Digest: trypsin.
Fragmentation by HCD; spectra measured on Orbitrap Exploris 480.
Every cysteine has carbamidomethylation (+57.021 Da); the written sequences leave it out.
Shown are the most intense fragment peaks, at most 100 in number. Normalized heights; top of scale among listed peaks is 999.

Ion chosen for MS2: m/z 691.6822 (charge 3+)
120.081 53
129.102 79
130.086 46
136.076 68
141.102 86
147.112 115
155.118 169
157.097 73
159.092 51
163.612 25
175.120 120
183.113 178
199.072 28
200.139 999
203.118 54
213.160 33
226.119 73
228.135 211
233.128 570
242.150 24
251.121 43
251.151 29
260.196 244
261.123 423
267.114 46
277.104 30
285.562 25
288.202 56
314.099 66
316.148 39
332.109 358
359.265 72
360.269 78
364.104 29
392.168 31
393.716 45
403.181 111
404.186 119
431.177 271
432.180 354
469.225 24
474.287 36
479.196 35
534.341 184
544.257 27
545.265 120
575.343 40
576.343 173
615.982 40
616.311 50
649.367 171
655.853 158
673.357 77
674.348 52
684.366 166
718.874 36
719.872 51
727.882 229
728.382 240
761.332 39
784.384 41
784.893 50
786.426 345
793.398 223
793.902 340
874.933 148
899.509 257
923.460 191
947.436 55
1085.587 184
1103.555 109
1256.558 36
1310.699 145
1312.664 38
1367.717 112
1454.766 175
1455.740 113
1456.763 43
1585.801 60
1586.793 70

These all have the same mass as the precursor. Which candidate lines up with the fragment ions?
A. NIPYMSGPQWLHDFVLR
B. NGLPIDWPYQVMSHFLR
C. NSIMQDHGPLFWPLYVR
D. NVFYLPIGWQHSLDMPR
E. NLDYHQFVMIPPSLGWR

Candidate A, NIPYMSGPQWLHDFVLR. b and y ions matched in the spectrum: 19 for A, 2 for B, 1 for C, 1 for D and 3 for E.

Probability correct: 99%
What each peak is: 120.081 -> Imm-F, 136.076 -> Imm-Y, 159.092 -> Imm-W, 175.120 -> y1, 200.139 -> a2, 213.160 -> int VL, 226.119 -> int PQ, 228.135 -> b2, 233.128 -> int PY-CO, 251.151 -> int LH, 261.123 -> int PY, 288.202 -> y2, 393.716 -> y6 2+, 479.196 -> int PYMS, 534.341 -> y4, 649.367 -> y5, 655.853 -> y10 2+, 684.366 -> y11 2+, 718.874 -> y12-H2O 2+, 727.882 -> y12 2+, 728.382 -> y12 2+ isotope, 784.893 -> y13-NH3 2+, 786.426 -> y6, 793.398 -> y13 2+, 793.902 -> y13 2+ isotope, 874.933 -> y14 2+, 899.509 -> y7, 923.460 -> y15 2+, 1085.587 -> y8, 1310.699 -> y10, 1367.717 -> y11, 1454.766 -> y12, 1585.801 -> y13, 1586.793 -> y13 isotope